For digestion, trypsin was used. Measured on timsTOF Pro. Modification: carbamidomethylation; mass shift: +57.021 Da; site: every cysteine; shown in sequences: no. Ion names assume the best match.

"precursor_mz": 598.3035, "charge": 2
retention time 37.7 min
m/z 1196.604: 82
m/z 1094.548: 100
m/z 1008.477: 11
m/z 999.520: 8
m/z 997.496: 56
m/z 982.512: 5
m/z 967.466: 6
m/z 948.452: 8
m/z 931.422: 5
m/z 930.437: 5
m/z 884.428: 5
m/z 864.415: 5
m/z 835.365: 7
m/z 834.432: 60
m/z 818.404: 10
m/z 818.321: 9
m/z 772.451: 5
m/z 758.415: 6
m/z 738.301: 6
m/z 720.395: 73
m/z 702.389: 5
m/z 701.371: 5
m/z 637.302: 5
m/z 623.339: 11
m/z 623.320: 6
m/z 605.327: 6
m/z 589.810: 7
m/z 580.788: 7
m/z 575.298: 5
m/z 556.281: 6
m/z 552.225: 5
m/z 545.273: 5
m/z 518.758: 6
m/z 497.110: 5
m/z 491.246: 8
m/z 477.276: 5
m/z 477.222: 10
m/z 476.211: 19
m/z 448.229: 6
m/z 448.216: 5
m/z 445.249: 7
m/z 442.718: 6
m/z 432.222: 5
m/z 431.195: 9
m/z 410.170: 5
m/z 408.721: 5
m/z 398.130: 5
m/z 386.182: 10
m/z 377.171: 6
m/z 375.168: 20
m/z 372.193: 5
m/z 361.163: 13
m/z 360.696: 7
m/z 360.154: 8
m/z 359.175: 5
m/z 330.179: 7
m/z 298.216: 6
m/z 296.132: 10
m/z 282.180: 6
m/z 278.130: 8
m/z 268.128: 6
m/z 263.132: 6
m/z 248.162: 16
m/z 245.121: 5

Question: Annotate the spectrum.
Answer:
mz,ion
248.16,y2
360.15,internal-PFD
360.70,y6++
375.17,internal-PYN
408.72,y7-H2O++
448.22,a4
476.21,b4
605.33,y5-H2O
623.34,y5
702.39,y6-H2O
720.40,y6
818.32,b7-NH3
834.43,y7
835.37,b7
930.44,b8-H2O
931.42,b8-NH3
948.45,b8
997.50,y8
1094.55,y9

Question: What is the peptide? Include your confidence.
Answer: {"TPYNPFDLTK": 0.99}